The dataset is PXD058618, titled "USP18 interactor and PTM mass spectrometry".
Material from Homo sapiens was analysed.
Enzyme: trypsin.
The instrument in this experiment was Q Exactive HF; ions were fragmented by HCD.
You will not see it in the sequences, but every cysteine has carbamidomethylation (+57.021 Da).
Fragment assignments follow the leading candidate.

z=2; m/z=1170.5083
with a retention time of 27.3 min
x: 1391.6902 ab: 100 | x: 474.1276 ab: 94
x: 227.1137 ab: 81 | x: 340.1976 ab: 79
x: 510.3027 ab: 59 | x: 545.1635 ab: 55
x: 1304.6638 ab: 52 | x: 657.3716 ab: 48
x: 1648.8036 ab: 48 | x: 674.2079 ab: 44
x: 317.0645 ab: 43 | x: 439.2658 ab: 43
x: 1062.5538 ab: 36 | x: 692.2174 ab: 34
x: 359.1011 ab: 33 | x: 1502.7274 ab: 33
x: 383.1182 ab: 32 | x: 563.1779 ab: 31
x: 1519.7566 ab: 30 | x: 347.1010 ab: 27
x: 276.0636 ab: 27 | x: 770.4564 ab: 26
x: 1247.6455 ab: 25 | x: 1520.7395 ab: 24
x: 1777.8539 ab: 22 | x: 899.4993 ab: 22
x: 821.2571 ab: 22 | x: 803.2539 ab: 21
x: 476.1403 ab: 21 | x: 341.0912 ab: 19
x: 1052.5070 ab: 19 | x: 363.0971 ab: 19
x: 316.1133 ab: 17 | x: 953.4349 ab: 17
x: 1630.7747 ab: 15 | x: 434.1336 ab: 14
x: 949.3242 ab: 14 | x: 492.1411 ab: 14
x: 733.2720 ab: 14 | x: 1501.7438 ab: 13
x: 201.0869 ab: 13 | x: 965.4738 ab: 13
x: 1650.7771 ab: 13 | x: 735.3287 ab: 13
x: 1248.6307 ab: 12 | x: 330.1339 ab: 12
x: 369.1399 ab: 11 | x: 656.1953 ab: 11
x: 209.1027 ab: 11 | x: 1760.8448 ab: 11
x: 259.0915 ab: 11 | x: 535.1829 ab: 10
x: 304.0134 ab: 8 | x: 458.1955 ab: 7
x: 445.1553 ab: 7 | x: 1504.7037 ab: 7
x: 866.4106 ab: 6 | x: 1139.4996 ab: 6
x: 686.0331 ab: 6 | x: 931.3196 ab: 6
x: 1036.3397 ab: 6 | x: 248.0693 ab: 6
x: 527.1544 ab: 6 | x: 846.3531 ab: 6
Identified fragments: 201.09 = int. AE | 209.10 = y2-H2O | 227.11 = y2 | 248.07 = int. SC | 259.09 = int. EE | 276.06 = int. CD | 316.11 = int. DAE | 340.20 = y3 | 347.10 = int. CDA | 359.10 = b3-H2O | 363.10 = int. SCD | 434.13 = int. SCDA | 439.27 = y4 | 445.16 = int. DAEE | 474.13 = b4-H2O | 492.14 = b4 | 510.30 = y5 | 535.18 = a5 | 545.16 = b5-H2O | 563.18 = b5 | 657.37 = y6 | 674.21 = b6-H2O | 692.22 = b6 | 770.46 = y7 | 803.25 = b7-H2O | 821.26 = b7 | 899.50 = y8 | 931.32 = b8-H2O | 949.32 = b8 | 1036.34 = b9 | 1062.55 = y9 | 1247.65 = y11 | 1304.66 = y12 | 1391.69 = y13 | 1501.74 = y14-H2O | 1502.73 = y14-NH3 | 1519.76 = y14 | 1630.77 = y15-H2O | 1648.80 = y15 | 1777.85 = y16
Sequence: ESCDAEEQSGGQYELFAVIAH
Reliability: 0.99
Also possible: -
Precursor mass error: +0.4 ppm
Matched intensity: 79%
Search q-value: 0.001
From protein: Ubl carboxyl-terminal hydrolase 18 (USP18, Q9UMW8)
Neutral mass: 2339.002 Da
Peptide ends: one end was not made by the enzyme
Order not fixed by the main ion series: E1-D4, G11-Q12, A20-H21